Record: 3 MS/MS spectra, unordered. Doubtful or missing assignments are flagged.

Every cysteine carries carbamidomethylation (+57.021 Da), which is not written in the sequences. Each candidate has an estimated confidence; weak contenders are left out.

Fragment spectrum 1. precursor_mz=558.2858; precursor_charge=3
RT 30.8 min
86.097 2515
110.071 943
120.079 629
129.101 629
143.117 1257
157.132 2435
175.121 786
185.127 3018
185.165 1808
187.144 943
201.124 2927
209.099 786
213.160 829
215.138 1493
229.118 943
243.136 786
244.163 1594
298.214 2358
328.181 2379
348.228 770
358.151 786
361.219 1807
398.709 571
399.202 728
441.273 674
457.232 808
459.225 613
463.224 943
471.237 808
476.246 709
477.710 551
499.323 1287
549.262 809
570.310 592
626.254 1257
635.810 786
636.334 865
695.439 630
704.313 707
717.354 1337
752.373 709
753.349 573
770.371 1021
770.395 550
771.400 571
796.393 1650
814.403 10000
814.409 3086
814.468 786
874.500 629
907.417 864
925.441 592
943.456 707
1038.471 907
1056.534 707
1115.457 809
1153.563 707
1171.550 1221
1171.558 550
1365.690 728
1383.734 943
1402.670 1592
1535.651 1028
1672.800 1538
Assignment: LSDNTSVPMELLPTR (0.40) or ETLQGLNFMHNRGR (0.10) or none of these (0.50)
More than one peptide fits the precursor and some of the fragments.
Identified fragments for the leading candidate:
ion	m/z
imm L/I	86.10
y1	175.12
b2	201.12
b7	717.35
y14-H2O++	771.40
b8-H2O	796.39
b8	814.40

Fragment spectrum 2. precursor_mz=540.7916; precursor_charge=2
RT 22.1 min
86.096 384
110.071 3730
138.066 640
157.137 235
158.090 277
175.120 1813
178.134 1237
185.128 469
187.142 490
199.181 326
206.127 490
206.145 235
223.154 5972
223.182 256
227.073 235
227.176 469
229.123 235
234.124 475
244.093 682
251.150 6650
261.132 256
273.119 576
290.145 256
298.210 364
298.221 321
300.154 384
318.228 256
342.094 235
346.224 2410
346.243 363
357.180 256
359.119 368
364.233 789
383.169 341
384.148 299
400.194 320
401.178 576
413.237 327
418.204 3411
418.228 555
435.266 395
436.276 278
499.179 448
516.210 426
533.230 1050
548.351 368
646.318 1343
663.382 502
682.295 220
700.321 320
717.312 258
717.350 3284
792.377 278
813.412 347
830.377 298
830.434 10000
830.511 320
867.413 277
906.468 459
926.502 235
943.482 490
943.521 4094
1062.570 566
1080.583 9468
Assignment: HLLAIDQDR (0.99)
Bond coverage: 8 of 8
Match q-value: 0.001
Identified fragments:
ion	m/z
imm L/I	86.10
imm H	110.07
y1-NH3	158.09
y1	175.12
internal-LA	185.13
internal-LL-CO	199.18
a2	223.15
internal-LL	227.18
internal-DQ	244.09
b2	251.15
y2-NH3	273.12
y2	290.15
internal-LLA	298.21
internal-AID	300.15
b3-H2O	346.22
internal-DQD	359.12
b3	364.23
y3-H2O	400.19
y3-NH3	401.18
internal-LAID	413.24
y3	418.20
b4	435.27
y4-NH3	516.21
y4	533.23
b5	548.35
y5	646.32
b6	663.38
y6-NH3	700.32
y6	717.35
y7-NH3	813.41
y7	830.43
b8	906.47
y8-NH3	926.50
y8	943.52
p	1080.58

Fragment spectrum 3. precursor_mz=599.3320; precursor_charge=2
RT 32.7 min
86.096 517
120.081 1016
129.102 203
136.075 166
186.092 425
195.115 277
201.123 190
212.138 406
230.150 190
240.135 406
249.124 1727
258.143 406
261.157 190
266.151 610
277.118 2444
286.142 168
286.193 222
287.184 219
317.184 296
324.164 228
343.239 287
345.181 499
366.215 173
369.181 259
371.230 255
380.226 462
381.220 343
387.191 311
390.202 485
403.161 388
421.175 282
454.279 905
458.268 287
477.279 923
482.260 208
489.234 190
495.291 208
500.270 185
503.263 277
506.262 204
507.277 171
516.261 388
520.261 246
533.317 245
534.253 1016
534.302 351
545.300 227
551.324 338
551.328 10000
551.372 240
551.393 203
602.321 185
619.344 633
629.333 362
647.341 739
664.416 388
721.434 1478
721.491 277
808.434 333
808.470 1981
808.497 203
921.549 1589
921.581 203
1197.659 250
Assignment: FLTLFVSENK (0.75) or none of these (0.25)
Identified fragments:
ion	m/z
imm L/I	86.10
imm F	120.08
y1-H2O	129.10
b2	261.16
y3	390.20
b6	721.43
b7	808.47
p	1197.66

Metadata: The biological material was derived from Schistosoma haematobium. Sample conditions: run type: fraction series; strain: Egyptian strain; extract: OFFGEL fraction, trypsin digest; fraction: 7. Cleavage enzyme: trypsin. Instrument = TripleTOF 5600.